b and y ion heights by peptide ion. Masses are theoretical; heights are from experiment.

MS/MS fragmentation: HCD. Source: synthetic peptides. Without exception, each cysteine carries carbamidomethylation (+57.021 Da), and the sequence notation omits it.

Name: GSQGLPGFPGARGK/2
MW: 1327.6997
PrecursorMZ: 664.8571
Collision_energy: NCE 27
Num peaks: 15
147.113 2 y1
273.119 2 b3
330.141 12 b4
443.225 13 b5
443.748 9 y9 2+
500.290 1 y10 2+
528.801 2 y11 2+
585.347 15 y6
592.830 2 y12 2+
732.415 2 y7
744.367 3 b8
789.437 4 y8
886.489 100 y9
999.573 2 y10
1056.595 5 y11

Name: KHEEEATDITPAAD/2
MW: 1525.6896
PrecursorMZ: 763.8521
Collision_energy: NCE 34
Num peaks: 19
134.045 6 y1
205.082 17 y2
266.161 10 b2
276.119 12 y3
373.172 100 y4
395.204 6 b3
470.704 19 b8 2+
474.219 10 y5
524.246 4 b4
527.246 4 b9 2+
577.770 9 b10 2+
626.296 7 b11 2+
653.289 6 b5
661.815 1 b12 2+
724.326 8 b6
825.374 6 b7
940.401 24 b8
1053.485 14 b9
1154.532 22 b10

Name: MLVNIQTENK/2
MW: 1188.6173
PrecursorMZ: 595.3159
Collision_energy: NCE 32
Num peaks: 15
147.113 4 y1
245.132 100 b2
261.156 19 y2
344.200 12 b3
390.198 8 y3
458.243 8 b4
473.254 2 y8 2+
491.246 33 y4
571.327 4 b5
619.305 29 y5
732.389 28 y6
846.432 71 y7
929.476 2 b8
945.500 72 y8
1058.584 12 y9

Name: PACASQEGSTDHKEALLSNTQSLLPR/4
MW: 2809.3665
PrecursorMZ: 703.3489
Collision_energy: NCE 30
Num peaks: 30
169.097 17 b2
175.119 9 y1
272.172 34 y2
329.128 20 b3
357.219 1 y6 2+
385.256 28 y3
400.165 11 b4
407.743 2 y7 2+
487.197 5 b5
498.340 28 y4
585.372 100 y5
599.281 2 b17 3+
615.255 5 b6
628.292 8 b18 3+
666.306 7 b19 3+
699.988 11 b20 3+
713.430 49 y6
744.298 7 b7
749.815 2 b14 2+
785.334 10 b15 2+
804.410 2 y22 3+
841.876 15 b16 2+
881.433 2 y24 3+
898.418 18 b17 2+
911.495 7 y16 2+
928.521 11 y8
941.934 9 b18 2+
998.955 7 b19 2+
1015.553 13 y9
1049.479 6 b20 2+

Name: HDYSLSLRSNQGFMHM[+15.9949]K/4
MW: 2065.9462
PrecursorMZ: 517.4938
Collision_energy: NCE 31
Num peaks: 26
147.113 20 y1
253.093 55 b2
281.627 12 y4 2+
294.148 29 y2
355.162 5 y5 2+
383.672 6 y6 2+
391.860 5 b10 3+
416.156 24 b3
431.207 52 y3
434.546 12 b11 3+
453.553 6 b12 3+
503.188 62 b4
530.265 5 b9 2+
551.273 7 y14 3+
562.248 49 y4
587.286 99 b10 2+
616.273 21 b5
651.315 28 b11 2+
679.826 100 b12 2+
709.316 26 y5
726.348 47 y12 2+
753.360 25 b13 2+
766.337 33 y6
782.890 16 y13 2+
818.880 11 b14 2+
826.406 14 y14 2+

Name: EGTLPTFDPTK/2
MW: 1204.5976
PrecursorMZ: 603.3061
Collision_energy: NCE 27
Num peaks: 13
147.113 1 y1
187.071 2 b2
288.119 21 b3
345.213 14 y3
401.203 3 b4
403.208 27 y7 2+
459.750 3 y8 2+
460.240 4 y4
607.309 3 y5
708.356 6 y6
805.409 100 y7
918.493 5 y8
1019.541 1 y9

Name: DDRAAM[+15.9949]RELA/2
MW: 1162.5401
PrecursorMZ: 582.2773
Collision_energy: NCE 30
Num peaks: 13
203.139 3 y2
231.061 2 b2
387.162 5 b3
416.690 6 b7 2+
467.250 38 y8 2+
481.211 9 b8 2+
488.283 1 y4
524.764 100 y9 2+
529.237 4 b5
537.753 7 b9 2+
676.272 1 b6
706.355 2 y6
777.392 5 y7

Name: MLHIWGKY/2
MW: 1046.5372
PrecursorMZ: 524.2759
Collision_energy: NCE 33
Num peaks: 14
182.081 92 y1
245.132 6 b2
310.176 41 y2
367.198 17 y3
382.191 100 b3
402.214 54 y6 2+
458.756 9 y7 2+
495.275 24 b4
553.277 51 y4
666.361 27 y5
681.354 8 b5
738.376 25 b6
803.420 24 y6
916.504 6 y7

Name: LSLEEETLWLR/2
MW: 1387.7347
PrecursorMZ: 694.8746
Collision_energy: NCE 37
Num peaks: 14
175.119 56 y1
201.123 59 b2
288.203 31 y2
314.207 4 b3
443.250 2 b4
474.282 47 y3
587.366 31 y4
688.414 56 y5
802.383 2 b7
817.457 60 y6
946.499 100 y7
1075.542 93 y8
1188.626 33 y9
1275.658 34 y10

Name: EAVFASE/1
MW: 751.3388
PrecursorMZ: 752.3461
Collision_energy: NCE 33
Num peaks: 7
148.060 17 y1
201.087 100 b2
235.092 72 y2
300.155 98 b3
447.224 22 b4
453.198 13 y4
518.261 7 b5

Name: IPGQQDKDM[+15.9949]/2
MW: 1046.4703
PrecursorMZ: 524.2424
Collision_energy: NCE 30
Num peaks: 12
166.053 3 y1
211.144 3 b2
281.080 2 y2
390.663 1 y6 2+
409.175 2 y3
467.700 100 y8 2+
652.261 3 y5
767.405 1 b7
780.319 1 y6
837.341 11 y7
882.432 2 b8
934.393 7 y8

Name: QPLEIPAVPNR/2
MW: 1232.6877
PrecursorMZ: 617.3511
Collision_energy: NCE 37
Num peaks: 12
175.119 15 y1
327.190 4 y6 2+
339.203 1 b3
386.215 20 y3
468.245 3 b4
485.283 4 y4
556.320 5 y5
653.373 100 y6
766.457 14 y7
895.500 9 y8
1008.584 19 y9
1105.636 1 y10

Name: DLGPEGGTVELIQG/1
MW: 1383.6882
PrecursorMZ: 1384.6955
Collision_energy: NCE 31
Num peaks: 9
204.098 14 y2
229.118 11 b2
512.235 19 b5
569.257 24 b6
626.278 35 b7
727.326 100 b8
826.394 40 b9
955.437 85 b10
1068.521 71 b11

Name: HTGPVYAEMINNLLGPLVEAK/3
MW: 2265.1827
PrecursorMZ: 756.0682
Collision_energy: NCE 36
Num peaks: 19
147.113 67 y1
218.150 40 y2
239.114 31 b2
347.193 14 y3
363.682 15 b7 2+
446.261 38 y4
492.257 34 b5
493.724 9 b9 2+
655.320 40 b6
656.398 35 y6
664.309 9 b12 2+
713.419 100 y7
726.357 37 b7
826.503 95 y8
855.400 91 b8
986.440 71 b9
1099.524 12 b10
1167.673 28 y11
1327.610 13 b12